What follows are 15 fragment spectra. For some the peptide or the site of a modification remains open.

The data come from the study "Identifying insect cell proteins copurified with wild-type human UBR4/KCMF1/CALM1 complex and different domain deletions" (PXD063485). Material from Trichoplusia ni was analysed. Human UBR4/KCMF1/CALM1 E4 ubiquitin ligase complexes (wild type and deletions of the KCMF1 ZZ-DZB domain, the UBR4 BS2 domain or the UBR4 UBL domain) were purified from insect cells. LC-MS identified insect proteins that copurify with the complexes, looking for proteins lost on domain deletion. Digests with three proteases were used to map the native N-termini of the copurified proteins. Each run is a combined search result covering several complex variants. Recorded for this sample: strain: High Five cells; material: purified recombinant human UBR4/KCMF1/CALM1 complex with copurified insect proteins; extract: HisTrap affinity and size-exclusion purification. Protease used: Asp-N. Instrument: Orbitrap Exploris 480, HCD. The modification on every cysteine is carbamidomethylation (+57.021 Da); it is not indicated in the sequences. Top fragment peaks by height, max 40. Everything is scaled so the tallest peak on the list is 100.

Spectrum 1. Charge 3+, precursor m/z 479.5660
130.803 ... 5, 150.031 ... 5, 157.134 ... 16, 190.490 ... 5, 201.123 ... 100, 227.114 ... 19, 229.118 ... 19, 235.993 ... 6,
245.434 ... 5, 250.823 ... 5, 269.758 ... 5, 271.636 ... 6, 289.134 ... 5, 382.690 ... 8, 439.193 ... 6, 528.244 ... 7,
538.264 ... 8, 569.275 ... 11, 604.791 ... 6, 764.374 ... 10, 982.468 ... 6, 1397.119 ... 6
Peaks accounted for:
y2 227.114
y5 528.244
y7 764.374
y7++ 382.690
y10++ 569.275
y11++ 604.791
b2 229.118
a2 201.123
int(TAEH) 439.193
Putative peptide: DIALMEHVTAEHA [0.90]
Formula: C61H97N17O21S | Precursor mass error: -0.3 ppm | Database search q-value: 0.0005

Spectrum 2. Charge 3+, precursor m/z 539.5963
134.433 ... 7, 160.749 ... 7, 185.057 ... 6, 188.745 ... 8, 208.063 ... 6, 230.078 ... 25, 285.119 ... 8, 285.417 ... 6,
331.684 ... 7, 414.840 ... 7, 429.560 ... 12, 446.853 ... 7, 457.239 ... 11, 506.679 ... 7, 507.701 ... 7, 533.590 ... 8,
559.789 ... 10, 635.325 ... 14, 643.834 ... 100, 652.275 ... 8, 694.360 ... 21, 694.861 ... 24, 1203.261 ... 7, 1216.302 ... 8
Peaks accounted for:
y9++ 559.789
y11++ 643.834
y11+++ 429.560
y12++ 694.360
b2 230.078
y11-NH3++ 635.325
parent-H2O+++ 533.590
y12++ iso1 694.861
Putative peptide: DNTPAKAERRSWGE [0.60]

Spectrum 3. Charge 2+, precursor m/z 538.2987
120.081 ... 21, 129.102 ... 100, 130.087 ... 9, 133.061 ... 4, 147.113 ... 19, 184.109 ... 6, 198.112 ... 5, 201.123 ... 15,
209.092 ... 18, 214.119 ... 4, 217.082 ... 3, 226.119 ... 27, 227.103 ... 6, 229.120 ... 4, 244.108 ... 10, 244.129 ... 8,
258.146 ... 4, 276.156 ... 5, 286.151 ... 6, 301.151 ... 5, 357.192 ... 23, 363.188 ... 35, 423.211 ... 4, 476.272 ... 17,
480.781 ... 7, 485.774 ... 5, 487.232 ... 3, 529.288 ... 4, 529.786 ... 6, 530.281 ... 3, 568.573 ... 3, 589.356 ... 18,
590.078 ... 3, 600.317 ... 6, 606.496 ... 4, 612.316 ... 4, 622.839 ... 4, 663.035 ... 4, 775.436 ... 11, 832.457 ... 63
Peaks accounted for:
y1 147.113
y2 276.156
y3 363.188
y4 476.272
y5 589.356
y6 775.436
y7 832.457
y8++ 480.781
b2 244.129
b3 301.151
b4 487.232
b5 600.317
y1-H2O 129.102
y1-NH3 130.087
y2-H2O 258.146
b2-H2O 226.119
b2-NH3 227.103
parent-H2O++ 529.288
parent-NH3++ 529.786
int(IS) 201.123
int(SE) 217.082
int(GW) 244.108
int(GWL) 357.192
Putative peptide: DKGWLISEK [0.90]
Formula: C49H78N12O15 | Precursor mass error: +11.0 ppm | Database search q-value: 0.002

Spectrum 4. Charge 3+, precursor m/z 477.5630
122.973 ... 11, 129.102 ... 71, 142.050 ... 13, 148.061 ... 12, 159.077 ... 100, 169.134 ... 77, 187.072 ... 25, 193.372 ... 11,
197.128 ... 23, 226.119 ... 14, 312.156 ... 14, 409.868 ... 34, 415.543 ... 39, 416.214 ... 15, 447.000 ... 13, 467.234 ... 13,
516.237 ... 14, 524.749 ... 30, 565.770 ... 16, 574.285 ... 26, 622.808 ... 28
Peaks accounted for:
y1 148.061
y8++ 467.234
y9++ 524.749
y10++ 574.285
y11++ 622.808
y11+++ 415.543
b2 187.072
y9-NH3++ 516.237
y10-NH3++ 565.770
a2 159.077
int(PV-CO) 169.134
int(PV) 197.128
int(PVD) 312.156
Putative peptide: DAPVDSNKQEKAE [0.90]
Formula: C58H95N17O25 | Precursor mass error: -0.9 ppm | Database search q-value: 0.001

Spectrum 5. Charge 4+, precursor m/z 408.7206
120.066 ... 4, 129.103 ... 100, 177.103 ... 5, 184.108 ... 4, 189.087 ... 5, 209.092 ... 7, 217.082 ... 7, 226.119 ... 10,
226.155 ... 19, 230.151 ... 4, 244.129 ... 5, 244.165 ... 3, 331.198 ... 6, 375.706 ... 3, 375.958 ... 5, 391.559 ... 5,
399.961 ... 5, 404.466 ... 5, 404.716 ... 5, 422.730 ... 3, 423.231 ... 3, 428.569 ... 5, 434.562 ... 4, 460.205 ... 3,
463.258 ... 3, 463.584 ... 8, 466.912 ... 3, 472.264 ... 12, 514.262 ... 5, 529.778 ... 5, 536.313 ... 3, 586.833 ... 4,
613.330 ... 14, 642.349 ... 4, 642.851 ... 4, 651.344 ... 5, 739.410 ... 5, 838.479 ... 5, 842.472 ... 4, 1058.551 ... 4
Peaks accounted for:
y3 331.198
y7++ 422.730
y8++ 472.264
y9++ 536.313
y10++ 586.833
y10+++ 391.559
y12+++ 463.584
b2 244.129
b4 460.205
b11++ 651.344
b11+++ 434.562
b12+++ 466.912
y8-H2O++ 463.258
y11-H2O++ 642.349
b2-H2O 226.119
parent-NH3++++ 404.466
int(ERVE) 514.262
parent-NH3++++ iso1 404.716
y11-H2O++ iso1 642.851
Putative peptide: DKSETKVERVEPKS [0.99]
Formula: C68H118N20O26 | Precursor mass error: +0.4 ppm | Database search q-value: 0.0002

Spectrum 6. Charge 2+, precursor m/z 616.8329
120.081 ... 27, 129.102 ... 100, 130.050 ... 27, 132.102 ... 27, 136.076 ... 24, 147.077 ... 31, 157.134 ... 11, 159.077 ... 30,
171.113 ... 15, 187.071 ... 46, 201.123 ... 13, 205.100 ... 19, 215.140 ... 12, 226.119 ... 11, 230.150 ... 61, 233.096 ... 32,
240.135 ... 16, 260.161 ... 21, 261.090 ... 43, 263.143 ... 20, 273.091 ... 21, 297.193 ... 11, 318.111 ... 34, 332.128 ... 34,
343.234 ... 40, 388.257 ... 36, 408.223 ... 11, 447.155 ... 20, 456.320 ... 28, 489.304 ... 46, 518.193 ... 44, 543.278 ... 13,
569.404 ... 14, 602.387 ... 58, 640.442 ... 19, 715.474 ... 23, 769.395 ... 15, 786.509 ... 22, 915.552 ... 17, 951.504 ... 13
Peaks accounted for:
y1 147.077
y2 260.161
y3 388.257
y4 489.304
y5 602.387
y6 715.474
y7 786.509
y8 915.552
b2 187.071
b3 318.111
b4 447.155
b5 518.193
y1-NH3 130.050
a2 159.077
int(IT) 215.140
int(TK) 230.150
int(ME-CO) 233.096
int(ME) 261.090
int(AME) 332.128
int(ITK) 343.234
int(IITK) 456.320
Putative peptide: DAMEAIITKIQ [0.99]
Formula: C53H93N13O18S | Precursor mass error: +2.5 ppm | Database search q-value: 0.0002

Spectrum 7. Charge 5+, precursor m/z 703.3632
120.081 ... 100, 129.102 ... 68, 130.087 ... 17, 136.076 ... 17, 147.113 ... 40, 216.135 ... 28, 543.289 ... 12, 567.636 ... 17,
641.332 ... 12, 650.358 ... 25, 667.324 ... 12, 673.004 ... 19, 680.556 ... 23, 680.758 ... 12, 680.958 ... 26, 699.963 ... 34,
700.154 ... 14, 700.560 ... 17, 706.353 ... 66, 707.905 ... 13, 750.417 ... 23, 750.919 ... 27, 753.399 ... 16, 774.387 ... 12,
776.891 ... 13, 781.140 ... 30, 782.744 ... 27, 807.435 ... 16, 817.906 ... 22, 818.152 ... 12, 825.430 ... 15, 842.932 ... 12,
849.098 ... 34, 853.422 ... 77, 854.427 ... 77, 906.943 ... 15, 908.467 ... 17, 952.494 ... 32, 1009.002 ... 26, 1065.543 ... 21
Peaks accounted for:
y1 147.113
y11++ 650.358
y13++ 750.417
y14++ 807.435
y15+++ 567.636
y16++ 908.467
y18++ 1009.002
y18+++ 673.004
y19++ 1065.543
y20+++ 753.399
y22+++ 825.430
y23+++ 854.427
b5 543.289
b6 706.353
b7 853.422
b8 952.494
b16++ 906.943
y1-H2O 129.102
y1-NH3 130.087
int(SK) 216.135
Imm-F 120.081
Imm-Y 136.076
y13++ iso1 750.919
Putative peptide: DLRGTYFVSESKISNDSNSLKETARGTYFVK [0.90]
Formula: C154H242N42O52 | Precursor mass error: +6.1 ppm | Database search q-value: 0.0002

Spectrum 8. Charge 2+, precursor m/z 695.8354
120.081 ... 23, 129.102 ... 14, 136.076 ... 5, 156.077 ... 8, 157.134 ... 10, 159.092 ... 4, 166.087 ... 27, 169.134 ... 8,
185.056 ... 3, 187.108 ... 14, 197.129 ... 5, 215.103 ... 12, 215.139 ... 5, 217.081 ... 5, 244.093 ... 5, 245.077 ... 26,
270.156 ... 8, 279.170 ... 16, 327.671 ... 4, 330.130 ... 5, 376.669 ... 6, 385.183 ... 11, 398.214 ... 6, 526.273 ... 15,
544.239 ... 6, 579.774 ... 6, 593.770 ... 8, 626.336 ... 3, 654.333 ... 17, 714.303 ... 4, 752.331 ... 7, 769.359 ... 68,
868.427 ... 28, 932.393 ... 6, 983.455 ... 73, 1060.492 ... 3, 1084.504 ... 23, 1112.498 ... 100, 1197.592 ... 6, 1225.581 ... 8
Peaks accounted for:
y1 166.087
y2 279.170
b2 270.156
b3 398.214
b4 526.273
b5 654.333
b5++ 327.671
b6 769.359
b6++ 385.183
b7 868.427
b8 983.455
b9 1112.498
b10 1225.581
b6-NH3 752.331
b6-NH3++ 376.669
a5 626.336
a9 1084.504
a10 1197.592
int(DV-CO) 187.108
int(DV) 215.103
int(DE-CO) 217.081
int(QD) 244.093
int(DE) 245.077
int(DVD) 330.130
Imm-F 120.081
Putative peptide: (+42.01)-ARQQQDVDELF [0.99]
Formula: C59H91N17O22 | Precursor mass error: +2.7 ppm | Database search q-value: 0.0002

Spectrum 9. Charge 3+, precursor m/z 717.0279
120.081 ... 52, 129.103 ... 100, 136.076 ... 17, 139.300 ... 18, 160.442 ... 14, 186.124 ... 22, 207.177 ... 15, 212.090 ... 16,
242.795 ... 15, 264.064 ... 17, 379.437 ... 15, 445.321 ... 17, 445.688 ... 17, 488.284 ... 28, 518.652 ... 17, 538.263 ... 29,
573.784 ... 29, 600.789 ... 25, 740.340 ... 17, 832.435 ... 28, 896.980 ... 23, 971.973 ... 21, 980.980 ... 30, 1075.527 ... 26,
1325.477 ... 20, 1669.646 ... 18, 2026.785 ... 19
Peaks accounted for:
y5 488.284
b7 832.435
b9 1075.527
b9++ 538.263
b10++ 573.784
b18++ 980.980
b11-NH3++ 600.789
b18-H2O++ 971.973
int(GK) 186.124
Imm-F 120.081
Putative peptide: DQRITAFNEAAEAMLGKNVA [0.90]
Formula: C91H149N27O31S | Precursor mass error: -0.7 ppm | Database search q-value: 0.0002

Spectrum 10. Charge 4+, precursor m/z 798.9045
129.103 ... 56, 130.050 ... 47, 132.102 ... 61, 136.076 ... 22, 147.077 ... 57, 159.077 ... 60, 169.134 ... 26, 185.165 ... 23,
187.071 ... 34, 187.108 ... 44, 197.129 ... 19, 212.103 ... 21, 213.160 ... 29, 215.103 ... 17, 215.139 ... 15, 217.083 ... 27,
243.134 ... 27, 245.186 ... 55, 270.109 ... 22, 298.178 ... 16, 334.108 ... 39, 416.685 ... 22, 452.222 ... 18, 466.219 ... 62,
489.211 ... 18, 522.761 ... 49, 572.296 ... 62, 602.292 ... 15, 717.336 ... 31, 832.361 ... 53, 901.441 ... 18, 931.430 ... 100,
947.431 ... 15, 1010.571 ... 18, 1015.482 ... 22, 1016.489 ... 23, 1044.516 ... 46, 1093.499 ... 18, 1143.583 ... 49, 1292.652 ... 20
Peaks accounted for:
y1 132.102
y2 245.186
b2 215.103
b8 832.361
b8++ 416.685
b9 931.430
b9++ 466.219
b10 1044.516
b10++ 522.761
b11 1143.583
b11++ 572.296
a2 187.108
int(TG) 159.077
int(VI-CO) 185.165
int(VI) 213.160
int(LE-CO) 215.139
int(SE) 217.083
int(LE) 243.134
Putative peptide: DVSKCAGNVIVLELNNEQTGRTTTMSEIL [0.90]
Formula: C132H226N38O49S2 | Precursor mass error: +2.7 ppm | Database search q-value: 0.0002

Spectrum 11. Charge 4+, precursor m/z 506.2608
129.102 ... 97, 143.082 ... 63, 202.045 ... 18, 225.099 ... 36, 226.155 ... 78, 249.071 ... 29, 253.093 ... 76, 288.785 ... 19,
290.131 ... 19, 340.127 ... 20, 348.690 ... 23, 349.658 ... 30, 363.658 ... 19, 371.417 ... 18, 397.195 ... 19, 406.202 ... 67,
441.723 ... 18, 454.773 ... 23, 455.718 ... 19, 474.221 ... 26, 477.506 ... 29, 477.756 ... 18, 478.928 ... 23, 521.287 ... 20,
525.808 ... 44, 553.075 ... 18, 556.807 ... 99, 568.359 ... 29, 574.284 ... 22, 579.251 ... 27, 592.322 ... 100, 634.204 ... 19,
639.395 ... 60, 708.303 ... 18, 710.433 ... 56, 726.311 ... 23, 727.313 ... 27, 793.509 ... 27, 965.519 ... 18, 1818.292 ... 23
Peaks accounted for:
y2 249.071
y4 474.221
y9++ 521.287
y10++ 556.807
y11++ 592.322
y17++++ 477.506
b2 253.093
b3 340.127
b6 726.311
b6++ 363.658
b8++ 455.718
b13+++ 478.928
b5-H2O 579.251
b5-H2O++ 290.131
b6-H2O 708.303
b11-H2O++ 574.284
a2 225.099
int(AA) 143.082
int(PK) 226.155
y17++++ iso1 477.756
Putative peptide: DHSKEEIAAAIRINPKDD [0.99]
Formula: C85H140N26O31 | Precursor mass error: -1.8 ppm | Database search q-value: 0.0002

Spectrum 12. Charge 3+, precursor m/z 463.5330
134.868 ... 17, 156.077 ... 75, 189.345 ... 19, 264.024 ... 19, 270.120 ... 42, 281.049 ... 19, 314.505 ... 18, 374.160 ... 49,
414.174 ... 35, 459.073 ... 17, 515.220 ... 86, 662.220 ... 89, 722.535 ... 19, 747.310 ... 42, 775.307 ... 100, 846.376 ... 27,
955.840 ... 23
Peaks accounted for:
y1 156.077
y2 270.120
y4 414.174
y5 515.220
b5 662.220
b6 775.307
a6 747.310
Putative peptide: DCDRDLVTGSNH [0.99]
Formula: C53H85N19O23S | Precursor mass error: -1.1 ppm | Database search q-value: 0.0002

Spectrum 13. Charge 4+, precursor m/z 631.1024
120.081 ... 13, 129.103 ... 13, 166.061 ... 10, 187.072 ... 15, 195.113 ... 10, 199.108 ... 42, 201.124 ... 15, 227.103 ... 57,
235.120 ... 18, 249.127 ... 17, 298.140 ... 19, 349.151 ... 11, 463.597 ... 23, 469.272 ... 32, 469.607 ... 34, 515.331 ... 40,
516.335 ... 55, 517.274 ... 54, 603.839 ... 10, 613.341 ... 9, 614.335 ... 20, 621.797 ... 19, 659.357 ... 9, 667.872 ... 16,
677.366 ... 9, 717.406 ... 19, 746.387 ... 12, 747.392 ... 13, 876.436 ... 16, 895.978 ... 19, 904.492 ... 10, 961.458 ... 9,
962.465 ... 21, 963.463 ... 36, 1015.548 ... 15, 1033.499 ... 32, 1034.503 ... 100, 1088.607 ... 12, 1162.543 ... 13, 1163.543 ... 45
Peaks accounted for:
y2 249.127
y9 1088.607
b10++ 603.839
b11++ 667.872
b12++ 717.406
b15++ 895.978
b11-NH3++ 659.357
Putative peptide: DSHKRVQKLNQVLEDKLLQMV [0.90]
Formula: C109H189N33O33S | Precursor mass error: -1.6 ppm | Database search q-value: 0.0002

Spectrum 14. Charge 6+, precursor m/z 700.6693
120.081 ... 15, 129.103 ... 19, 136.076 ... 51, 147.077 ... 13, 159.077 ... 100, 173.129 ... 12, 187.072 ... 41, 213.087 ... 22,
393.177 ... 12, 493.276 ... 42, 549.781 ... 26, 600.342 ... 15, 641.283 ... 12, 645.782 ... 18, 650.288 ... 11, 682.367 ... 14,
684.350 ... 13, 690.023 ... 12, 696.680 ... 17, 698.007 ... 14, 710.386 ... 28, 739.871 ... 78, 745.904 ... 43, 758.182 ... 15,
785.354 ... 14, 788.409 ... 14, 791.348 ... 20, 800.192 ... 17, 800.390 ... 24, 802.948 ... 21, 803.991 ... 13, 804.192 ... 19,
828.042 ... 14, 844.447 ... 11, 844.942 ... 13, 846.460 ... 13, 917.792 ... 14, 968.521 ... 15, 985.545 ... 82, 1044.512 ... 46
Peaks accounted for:
y1 147.077
y8 985.545
y8++ 493.276
y10++ 600.342
y12++ 710.386
y13++ 745.904
b2 187.072
b20+++ 791.348
y8-NH3 968.521
a2 159.077
int(AGYT) 393.177
Imm-F 120.081
Imm-Y 136.076
Putative peptide: DANDMFRKNEEVYGVHSTYDHSLAGYTLPLQRKDTQ [0.60]

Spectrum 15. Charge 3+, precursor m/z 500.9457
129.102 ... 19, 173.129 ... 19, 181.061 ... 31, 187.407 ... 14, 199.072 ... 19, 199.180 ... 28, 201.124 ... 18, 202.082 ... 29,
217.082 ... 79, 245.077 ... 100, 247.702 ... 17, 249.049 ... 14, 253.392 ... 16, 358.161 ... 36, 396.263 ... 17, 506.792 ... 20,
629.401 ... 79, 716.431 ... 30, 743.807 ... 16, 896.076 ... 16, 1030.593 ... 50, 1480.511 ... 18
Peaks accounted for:
y6 629.401
y7 716.431
y10 1030.593
b2 245.077
b3 358.161
y10-H2O++ 506.792
a2 217.082
int(IS-CO) 173.129
int(IS) 201.124
int(SN) 202.082
int(PIGK) 396.263
Putative peptide: DELISNLSPIGKKS [0.90]
Formula: C65H113N17O23 | Precursor mass error: -2.8 ppm | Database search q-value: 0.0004